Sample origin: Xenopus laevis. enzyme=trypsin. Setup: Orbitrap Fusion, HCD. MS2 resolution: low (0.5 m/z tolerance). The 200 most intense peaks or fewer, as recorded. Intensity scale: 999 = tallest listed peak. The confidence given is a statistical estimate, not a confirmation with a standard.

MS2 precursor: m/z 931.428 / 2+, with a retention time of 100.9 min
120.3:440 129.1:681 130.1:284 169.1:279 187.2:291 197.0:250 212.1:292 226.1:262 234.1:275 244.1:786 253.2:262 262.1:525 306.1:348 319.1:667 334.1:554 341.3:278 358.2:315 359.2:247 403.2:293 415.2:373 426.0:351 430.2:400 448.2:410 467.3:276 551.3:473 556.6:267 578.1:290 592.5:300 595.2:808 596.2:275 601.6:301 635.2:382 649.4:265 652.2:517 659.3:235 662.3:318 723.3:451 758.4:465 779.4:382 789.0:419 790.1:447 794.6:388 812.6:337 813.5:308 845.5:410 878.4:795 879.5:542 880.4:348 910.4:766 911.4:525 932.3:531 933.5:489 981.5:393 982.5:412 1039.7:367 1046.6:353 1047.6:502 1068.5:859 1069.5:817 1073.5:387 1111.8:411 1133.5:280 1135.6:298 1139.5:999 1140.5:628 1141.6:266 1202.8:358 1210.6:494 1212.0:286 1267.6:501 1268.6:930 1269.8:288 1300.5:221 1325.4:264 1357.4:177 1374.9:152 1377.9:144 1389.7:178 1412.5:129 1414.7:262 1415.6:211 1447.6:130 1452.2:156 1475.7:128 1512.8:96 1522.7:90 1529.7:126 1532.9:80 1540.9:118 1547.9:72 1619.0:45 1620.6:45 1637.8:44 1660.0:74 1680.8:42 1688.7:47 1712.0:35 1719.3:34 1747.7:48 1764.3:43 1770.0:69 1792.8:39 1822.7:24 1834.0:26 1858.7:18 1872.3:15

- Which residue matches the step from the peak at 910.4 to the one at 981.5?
  They sit 71.1 apart, and that matches alanine (A) (residue mass 71.0).

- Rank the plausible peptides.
  * [Acetyl]-SGFNFGAASAGGFSFGNPK, 0.99

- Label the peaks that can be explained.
  1139.5  y12
1068.5  y11
595.2  b5
244.1  y2
910.4  y9
129.1  y1-H2O
1140.5  y12 13C
334.1  b3
911.4  y9 13C
652.2  b6
1267.6  y14
1210.6  y13
723.3  b7
448.2  b4
981.5  y10
635.2  b6-NH3
415.2  y4
306.1  a3
358.2  y3
187.2  b2
578.1  b5-NH3
169.1  b2-H2O
596.2  b5 13C
649.4  y6
226.1  y2-H2O
1414.7  y15
1300.5  b14
1415.6  y15 13C
1447.6  b15

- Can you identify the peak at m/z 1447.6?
  The ion b15 accounts for m/z 1447.6: the first 15 residues (SGFNFGAASAGGFSF), charge 1+.

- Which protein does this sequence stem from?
  Nuclear pore glycoprotein p62 (nup62.L, A0A8J1LET0), residues 11 to 29; it is shared, with other genes numbering 1.

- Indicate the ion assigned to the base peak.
  At m/z 1139.5 the ion is y12, which denotes the last 12 residues (ASAGGFSFGNPK), charge 1+.

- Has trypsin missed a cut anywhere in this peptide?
  Missed cleavages: none.